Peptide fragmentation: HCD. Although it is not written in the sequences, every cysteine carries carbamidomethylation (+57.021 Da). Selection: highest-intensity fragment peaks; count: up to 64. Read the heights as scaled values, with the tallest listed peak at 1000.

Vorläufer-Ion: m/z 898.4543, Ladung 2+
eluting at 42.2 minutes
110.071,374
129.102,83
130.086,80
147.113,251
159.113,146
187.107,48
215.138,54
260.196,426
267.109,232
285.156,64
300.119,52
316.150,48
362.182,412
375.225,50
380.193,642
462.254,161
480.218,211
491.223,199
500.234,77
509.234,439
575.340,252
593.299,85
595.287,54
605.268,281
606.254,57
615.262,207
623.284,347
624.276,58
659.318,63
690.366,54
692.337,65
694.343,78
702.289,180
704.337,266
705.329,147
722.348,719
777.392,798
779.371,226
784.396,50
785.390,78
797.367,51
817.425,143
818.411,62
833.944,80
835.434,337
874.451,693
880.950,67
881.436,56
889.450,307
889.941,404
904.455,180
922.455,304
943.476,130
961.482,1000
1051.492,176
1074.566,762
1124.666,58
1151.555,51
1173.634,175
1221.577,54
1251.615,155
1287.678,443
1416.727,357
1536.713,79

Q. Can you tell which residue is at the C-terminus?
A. Lysine, K.

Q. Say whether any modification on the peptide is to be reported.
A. No.

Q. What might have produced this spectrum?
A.
1. EIHENVISPSDLSDIK (confidence 0.99)

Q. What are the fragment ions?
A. imm. H at 110.071 | y(1)-H2O at 129.102 | y(1)-NH3 at 130.086 | y(1) at 147.113 | a(2) at 215.138 | y(2) at 260.196 | internal-HE at 267.109 | internal-PSD at 300.119 | internal-SDL at 316.150 | b(3)-H2O at 362.182 | y(3) at 375.225 | b(3) at 380.193 | y(4) at 462.254 | internal-HENV at 480.218 | b(4)-H2O at 491.223 | internal-PSDLS at 500.234 | b(4) at 509.234 | y(5) at 575.340 | a(5) at 595.287 | b(5)-H2O at 605.268 | b(5)-NH3 at 606.254 | internal-PSDLSD at 615.262 | b(5) at 623.284 | b(12)-NH3++ at 659.318 | y(6) at 690.366 | b(6)-H2O at 704.337 | b(6)-NH3 at 705.329 | b(6) at 722.348 | y(7) at 777.392 | b(7)-H2O at 817.425 | b(7)-NH3 at 818.411 | y(15)++ at 833.944 | b(7) at 835.434 | y(8) at 874.451 | precursor-H2O++ at 889.450 | precursor-NH3++ at 889.941 | b(8)-H2O at 904.455 | b(8) at 922.455 | y(9)-H2O at 943.476 | y(9) at 961.482 | y(10) at 1074.566 | y(11) at 1173.634 | b(11) at 1221.577 | y(12) at 1287.678 | y(13) at 1416.727 | b(14) at 1536.713

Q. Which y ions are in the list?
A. y1, y2, y3, y4, y5, y6, y7, y8, y9, y10, y11, y12, y13 and y15.